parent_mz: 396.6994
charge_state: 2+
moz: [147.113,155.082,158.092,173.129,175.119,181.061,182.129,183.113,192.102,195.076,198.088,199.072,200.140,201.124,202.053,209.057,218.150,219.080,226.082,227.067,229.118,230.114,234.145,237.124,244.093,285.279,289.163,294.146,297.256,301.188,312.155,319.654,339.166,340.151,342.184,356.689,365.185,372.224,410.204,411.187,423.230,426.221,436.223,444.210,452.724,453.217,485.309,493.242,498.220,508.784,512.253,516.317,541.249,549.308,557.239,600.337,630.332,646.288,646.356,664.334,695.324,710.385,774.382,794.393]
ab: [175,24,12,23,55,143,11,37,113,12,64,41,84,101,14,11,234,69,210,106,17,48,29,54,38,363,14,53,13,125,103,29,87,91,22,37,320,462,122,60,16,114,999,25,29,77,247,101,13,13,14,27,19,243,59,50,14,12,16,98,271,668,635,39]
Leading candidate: QDIAM(ox)AK [0.99]
Modified residues: oxidation on M5
Calculated mass: 791.3847 Da
Bond coverage: 6 of 6
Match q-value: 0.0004
Source protein: Signal recognition particle receptor subunit beta (Srprb, P47758)
Organism: Mus musculus
What each peak is: y1 (147.113) | y2-H2O (200.140) | y2-NH3 (201.124) | y2 (218.150) | b2-H2O (226.082) | b2-NH3 (227.067) | b2 (244.093) | y3-CH4SO (301.188) | b3-H2O (339.166) | b3-NH3 (340.151) | y3 (365.185) | y4-CH4SO (372.224) | b4-H2O (410.204) | b4-NH3 (411.187) | y4 (436.223) | y5-CH4SO (485.309) | y5 (549.308) | b5-H2O (557.239) | y6-CH4SO (600.337) | b6 (646.288) | y6 (664.334)

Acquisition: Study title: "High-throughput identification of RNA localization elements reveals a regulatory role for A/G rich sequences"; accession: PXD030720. Organism: Mus musculus. The proteins were cleaved with trypsin. Instrument | Q Exactive HF. Fragment peaks have been charge-reduced to 1+ wherever their charge could be determined.